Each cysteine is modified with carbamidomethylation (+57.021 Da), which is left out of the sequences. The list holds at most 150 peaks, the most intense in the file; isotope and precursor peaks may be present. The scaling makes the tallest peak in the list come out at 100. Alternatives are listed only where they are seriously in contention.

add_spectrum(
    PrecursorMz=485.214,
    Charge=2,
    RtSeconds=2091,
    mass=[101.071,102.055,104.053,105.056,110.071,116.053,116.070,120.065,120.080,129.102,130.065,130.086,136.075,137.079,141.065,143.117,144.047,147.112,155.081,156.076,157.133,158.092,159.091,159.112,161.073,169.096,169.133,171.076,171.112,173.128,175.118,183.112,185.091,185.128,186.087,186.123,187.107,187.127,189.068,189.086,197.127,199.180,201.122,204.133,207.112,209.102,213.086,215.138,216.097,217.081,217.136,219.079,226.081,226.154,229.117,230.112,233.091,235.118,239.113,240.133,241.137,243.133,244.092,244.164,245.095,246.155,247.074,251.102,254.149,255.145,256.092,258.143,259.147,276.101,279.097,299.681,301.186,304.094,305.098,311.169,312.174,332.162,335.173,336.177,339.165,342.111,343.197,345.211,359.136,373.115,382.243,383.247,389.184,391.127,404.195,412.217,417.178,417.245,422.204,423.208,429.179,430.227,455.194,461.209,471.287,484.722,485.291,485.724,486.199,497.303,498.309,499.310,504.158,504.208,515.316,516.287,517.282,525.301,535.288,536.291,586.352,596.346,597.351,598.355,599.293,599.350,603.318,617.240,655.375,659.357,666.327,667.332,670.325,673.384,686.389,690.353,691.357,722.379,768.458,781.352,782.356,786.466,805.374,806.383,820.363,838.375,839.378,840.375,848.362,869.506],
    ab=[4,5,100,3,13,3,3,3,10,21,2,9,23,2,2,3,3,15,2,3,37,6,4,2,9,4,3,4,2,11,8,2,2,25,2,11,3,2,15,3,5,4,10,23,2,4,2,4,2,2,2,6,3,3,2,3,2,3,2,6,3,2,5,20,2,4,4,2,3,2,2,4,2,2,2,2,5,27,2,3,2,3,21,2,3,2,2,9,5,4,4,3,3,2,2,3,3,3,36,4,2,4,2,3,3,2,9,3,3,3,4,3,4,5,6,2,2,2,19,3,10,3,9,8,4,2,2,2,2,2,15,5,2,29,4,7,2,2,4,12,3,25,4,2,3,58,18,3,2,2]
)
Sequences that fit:
  MGDMLSMGK [99%]
PTMs: none; Molecular formula: C38H68N10O13S3; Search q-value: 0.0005; Source protein: Angiotensin-converting enzyme (LOC116302489, A0A6P8IMP8); Protein positions: 570-578
Explained peaks: 147.112 [y1 +K], 204.133 [y2 +G], 335.173 [y3 +M], 422.204 [y4 +S], 535.288 [y5 +L], 666.327 [y6 +M], 781.352 [y7 +D], 838.375 [y8 +G], 189.068 [b2 +MG], 304.094 [b3 +D], 129.102 [y1-H2O], 130.086 [y1-NH3], 186.123 [y2-H2O], 187.107 [y2-NH3], 404.195 [y4-H2O], 517.282 [y5-H2O], 820.363 [y8-H2O], 617.240 [b6-H2O], 161.073 [a2], 276.101 [a3], 173.128 [internal LS-CO], 183.112 [internal LS-H2O], 201.122 [internal LS], 219.079 [internal SM], 247.074 [internal DM], 332.162 [internal MLS], 389.184 [internal LSMG], 417.178 [internal GDML], 104.053 [M immonium], 105.056 [M immonium isotope], 187.127 [y2-H2O isotope], 305.098 [b3 isotope], 336.177 [y3 isotope], 423.208 [y4 isotope], 536.291 [y5 isotope], 667.332 [y6 isotope], 782.356 [y7 isotope], 839.378 [y8 isotope], 840.375 [y8 2nd isotope]

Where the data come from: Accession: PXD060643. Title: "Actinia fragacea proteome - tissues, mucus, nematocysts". Biological source: Actinia fragacea. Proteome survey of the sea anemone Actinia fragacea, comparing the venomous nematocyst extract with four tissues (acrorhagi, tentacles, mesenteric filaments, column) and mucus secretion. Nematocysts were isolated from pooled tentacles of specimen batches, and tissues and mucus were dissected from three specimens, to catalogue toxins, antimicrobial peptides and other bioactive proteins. Digestion of the proteins employed trypsin. For these measurements the instrument was Q Exactive HF.